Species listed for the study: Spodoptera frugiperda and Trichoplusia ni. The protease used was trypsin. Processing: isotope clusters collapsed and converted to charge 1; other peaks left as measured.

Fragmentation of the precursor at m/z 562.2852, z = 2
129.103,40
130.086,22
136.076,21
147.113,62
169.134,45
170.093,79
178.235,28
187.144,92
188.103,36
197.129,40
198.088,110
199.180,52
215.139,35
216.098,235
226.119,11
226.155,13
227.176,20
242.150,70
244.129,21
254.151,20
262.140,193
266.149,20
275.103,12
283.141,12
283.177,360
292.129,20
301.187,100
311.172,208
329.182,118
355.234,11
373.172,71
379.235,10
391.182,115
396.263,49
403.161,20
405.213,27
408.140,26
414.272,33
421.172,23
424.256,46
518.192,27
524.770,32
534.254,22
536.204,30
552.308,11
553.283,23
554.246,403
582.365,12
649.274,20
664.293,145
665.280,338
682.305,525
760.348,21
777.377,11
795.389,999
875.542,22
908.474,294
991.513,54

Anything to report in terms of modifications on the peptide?
No, none.

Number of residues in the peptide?
Number of residues: 10.

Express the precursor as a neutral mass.
1122.556 Da, obtained as 2 × (m/z − 1.00728).

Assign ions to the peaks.
147.113 y1 | 262.140 y2 | 391.182 y3 | 554.246 y4 | 682.305 y5 | 795.389 y6 | 908.474 y7 | 216.098 b3 | 329.182 b4 | 129.103 y1-18 | 130.086 y1-17 | 244.129 y2-18 | 373.172 y3-18 | 664.293 y5-18 | 665.280 y5-17 | 777.377 y6-18 | 991.513 y8-18 | 524.770 y9-18(2+) | 198.088 b3-18 | 311.172 b4-18 | 424.256 b5-18 | 188.103 a3 | 301.187 a4 | 553.283 prec-18(2+) | 187.144 int(TL-28) | 197.129 int(TL-18) | 199.180 int(LI-28) | 215.139 int(TL) | 227.176 int(LI) | 242.150 int(IQ) | 292.129 int(QY) | 355.234 int(LIQ) | 403.161 int(QYE-18) | 405.213 int(IQY) | 408.140 int(YED) | 421.172 int(QYE) | 534.254 int(IQYE) | 136.076 immonium Y

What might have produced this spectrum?
GGTLIQYEDK
Confidence: near certain, 99%

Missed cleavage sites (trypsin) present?
No missed sites.